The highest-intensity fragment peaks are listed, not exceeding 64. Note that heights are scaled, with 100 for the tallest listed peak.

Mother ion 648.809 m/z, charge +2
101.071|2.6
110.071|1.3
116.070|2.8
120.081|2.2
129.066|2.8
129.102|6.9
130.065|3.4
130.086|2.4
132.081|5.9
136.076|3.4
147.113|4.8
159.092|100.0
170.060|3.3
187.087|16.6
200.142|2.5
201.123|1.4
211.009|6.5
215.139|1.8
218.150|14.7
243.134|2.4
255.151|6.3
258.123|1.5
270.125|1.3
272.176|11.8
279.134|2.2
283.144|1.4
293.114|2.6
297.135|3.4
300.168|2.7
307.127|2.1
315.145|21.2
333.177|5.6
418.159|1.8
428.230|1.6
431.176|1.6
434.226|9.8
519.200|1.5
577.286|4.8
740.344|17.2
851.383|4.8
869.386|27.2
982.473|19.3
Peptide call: GAWLEYE[+14.0157]TDAK (very likely)
PTMs: methylation on E7 | Molecular formula: C59H85N13O20 | Matched intensity: 83% | Bond coverage: 9 of 10 | Protein's organism: Bacillus subtilis | Precursor neutral mass: 1295.603 Da | Order not shown by the fragments: G1-A2
What each peak is: {"101.071": "a2+", "129.066": "b2+", "129.102": "y1-H2O+", "130.086": "y1-NH3+", "136.076": "Y immonium", "147.113": "y1+", "159.092": "W immonium", "201.123": "y2-NH3+", "215.139": "int. LE-CO", "218.150": "y2+", "243.134": "int. LE", "258.123": "int. AW", "272.176": "int. WL-CO", "279.134": "int. YE[+14.0157]-CO", "293.114": "int. EY", "297.135": "b3-H2O+", "300.168": "int. WL", "307.127": "int. YE[+14.0157]", "315.145": "b3+", "333.177": "y3+", "428.230": "b4+", "431.176": "int. E[+14.0157]TDA", "434.226": "y4+", "577.286": "y5+", "740.344": "y6+", "851.383": "y7-H2O+", "869.386": "y7+", "982.473": "y8+"}

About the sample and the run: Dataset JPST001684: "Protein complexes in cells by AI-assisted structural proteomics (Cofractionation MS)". Sample origin: Bacillus subtilis subsp. subtilis str. 168. Sample details: strain: 168. Proteins were cut into peptides with trypsin. The mass spectrometer was Q Exactive.